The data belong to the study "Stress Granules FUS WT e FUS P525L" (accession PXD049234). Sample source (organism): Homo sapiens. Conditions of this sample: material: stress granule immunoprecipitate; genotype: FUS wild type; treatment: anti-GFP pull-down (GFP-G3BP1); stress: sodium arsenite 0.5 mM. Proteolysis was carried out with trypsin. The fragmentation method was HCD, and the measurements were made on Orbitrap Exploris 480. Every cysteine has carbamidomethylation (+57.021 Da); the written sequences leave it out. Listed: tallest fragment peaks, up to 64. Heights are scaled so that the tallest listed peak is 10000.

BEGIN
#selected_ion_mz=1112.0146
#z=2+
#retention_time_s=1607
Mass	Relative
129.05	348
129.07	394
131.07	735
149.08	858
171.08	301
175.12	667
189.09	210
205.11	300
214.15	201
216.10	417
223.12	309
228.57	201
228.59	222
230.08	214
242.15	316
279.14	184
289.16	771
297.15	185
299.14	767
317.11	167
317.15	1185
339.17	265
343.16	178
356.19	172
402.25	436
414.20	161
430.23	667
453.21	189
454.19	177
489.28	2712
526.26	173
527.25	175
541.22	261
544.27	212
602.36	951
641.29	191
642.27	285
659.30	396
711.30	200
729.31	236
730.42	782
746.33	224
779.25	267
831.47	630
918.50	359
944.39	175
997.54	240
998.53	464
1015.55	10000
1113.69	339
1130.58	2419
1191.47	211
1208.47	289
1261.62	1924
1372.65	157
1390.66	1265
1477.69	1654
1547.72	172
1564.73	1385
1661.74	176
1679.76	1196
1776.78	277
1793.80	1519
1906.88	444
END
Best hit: TSQLNDSSEMDPSTQISLNR - 0.99
Chemical formula: C88H147N27O38S
Monoisotopic mass: 2222.0121 Da
Mass error: +1.1 ppm
Backbone bonds with an ion: 18 of 19
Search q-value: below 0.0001
Protein match: TBC1 domain family member 31 (TBC1D31, Q96DN5)
Position in protein: 1008-1027
Species: Homo sapiens
Neutral mass: 2222.015 Da
Peak identities: 175.12 (y1), 289.16 (y2), 402.25 (y3), 489.28 (y4), 602.36 (y5), 730.42 (y6), 831.47 (y7), 918.50 (y8), 1015.55 (y9), 1130.58 (y10), 1261.62 (y11), 1390.66 (y12), 1477.69 (y13), 1564.73 (y14), 1679.76 (y15), 1793.80 (y16), 1906.88 (y17), 189.09 (b2), 317.15 (b3), 430.23 (b4), 544.27 (b5), 659.30 (b6), 746.33 (b7), 1208.47 (b11), 997.54 (y9-H2O), 998.53 (y9-NH3), 1372.65 (y12-H2O), 1661.74 (y15-H2O), 1776.78 (y16-NH3), 171.08 (b2-H2O), 299.14 (b3-H2O), 526.26 (b5-H2O), 527.25 (b5-NH3), 641.29 (b6-H2O), 642.27 (b6-NH3), 729.31 (b7-NH3), 944.39 (b9-H2O), 214.15 (internal QL-CO), 216.10 (internal SQ), 230.08 (internal ND), 242.15 (internal QL), 317.11 (internal NDS), 343.16 (internal LND), 356.19 (internal QLN), 414.20 (internal PSTQ)